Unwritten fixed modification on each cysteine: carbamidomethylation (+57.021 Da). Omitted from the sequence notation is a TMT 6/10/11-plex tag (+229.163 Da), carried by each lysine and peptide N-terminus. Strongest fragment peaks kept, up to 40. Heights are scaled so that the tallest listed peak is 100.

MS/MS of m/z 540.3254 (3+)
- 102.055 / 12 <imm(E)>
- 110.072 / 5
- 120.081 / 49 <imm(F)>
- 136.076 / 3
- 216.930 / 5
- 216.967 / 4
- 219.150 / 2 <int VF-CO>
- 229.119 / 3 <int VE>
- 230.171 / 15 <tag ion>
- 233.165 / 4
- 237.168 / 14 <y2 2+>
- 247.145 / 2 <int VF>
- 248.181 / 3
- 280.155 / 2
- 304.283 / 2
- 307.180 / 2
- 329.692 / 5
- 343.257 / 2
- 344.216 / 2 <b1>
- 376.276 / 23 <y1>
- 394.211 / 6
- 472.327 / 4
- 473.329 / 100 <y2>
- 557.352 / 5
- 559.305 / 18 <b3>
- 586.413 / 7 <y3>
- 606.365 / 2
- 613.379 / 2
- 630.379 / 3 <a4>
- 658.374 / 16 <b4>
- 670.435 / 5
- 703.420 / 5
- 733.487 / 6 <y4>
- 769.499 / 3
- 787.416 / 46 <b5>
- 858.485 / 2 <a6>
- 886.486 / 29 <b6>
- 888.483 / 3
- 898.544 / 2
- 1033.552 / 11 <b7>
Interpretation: NTNVEVFLPK, 0.99
Calculated monoisotopic mass: 1617.9496 Da; Precursor error: +3.0 ppm; Matched intensity: 83%; Cleavages seen: 8 of 9; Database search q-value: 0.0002; Source protein: Serpin family B member 9 (Serpinb9, A0A8I6A0T8); Location: 284-293; Observed mass: 1617.954 Da; Stretches of unproven order: T2-N3

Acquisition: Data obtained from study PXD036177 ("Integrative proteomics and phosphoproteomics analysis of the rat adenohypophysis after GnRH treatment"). Species: Rattus norvegicus. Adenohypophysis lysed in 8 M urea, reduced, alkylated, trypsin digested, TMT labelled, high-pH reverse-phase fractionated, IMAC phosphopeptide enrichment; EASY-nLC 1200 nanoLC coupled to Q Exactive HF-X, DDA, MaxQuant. Sample conditions: material: adenohypophysis; multiplexed conditions: negative control and GnRH (gonadorelin) treated. For digestion, trypsin was used. These are HCD spectra.